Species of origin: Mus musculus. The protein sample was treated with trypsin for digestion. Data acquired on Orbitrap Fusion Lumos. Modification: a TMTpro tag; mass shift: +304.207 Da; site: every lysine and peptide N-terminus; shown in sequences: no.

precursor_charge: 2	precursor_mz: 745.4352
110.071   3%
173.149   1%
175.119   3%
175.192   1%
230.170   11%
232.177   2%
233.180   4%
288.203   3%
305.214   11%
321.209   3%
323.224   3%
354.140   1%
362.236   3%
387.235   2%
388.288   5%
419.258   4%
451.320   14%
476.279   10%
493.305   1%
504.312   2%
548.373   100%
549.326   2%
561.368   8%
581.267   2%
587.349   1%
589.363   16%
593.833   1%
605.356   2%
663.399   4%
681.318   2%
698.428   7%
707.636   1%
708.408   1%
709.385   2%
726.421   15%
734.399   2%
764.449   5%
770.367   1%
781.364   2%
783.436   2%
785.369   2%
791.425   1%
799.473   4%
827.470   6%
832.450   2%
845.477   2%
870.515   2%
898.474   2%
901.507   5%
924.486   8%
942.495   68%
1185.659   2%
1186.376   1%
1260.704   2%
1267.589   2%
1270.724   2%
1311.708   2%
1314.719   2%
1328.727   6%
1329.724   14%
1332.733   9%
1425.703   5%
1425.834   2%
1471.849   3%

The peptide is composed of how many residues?
9 residues in total.

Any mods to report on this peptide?
Modifications to report: none.

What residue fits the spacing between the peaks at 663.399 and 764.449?
A difference of 101.050 is observed; it matches threonine (T), residue mass 101.048.

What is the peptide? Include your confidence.
* GGGLHTDPK [99%]

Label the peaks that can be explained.
y2 = 548.373, b7 = 942.495, b4 = 589.363, b5 = 726.421, y1 = 451.320, cleaved tag = 305.214, b3 = 476.279, a4 = 561.368, b7-H2O = 924.486, a5 = 698.428, b6 = 827.470, y4 = 764.449, y5 = 901.507, y3 = 663.399, a6 = 799.473, b2 = 419.258, b1 = 362.236, imm H = 110.071, b5-H2O = 708.408, internal HTD = 354.140

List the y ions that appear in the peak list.
y1, y2, y3, y4 and y5.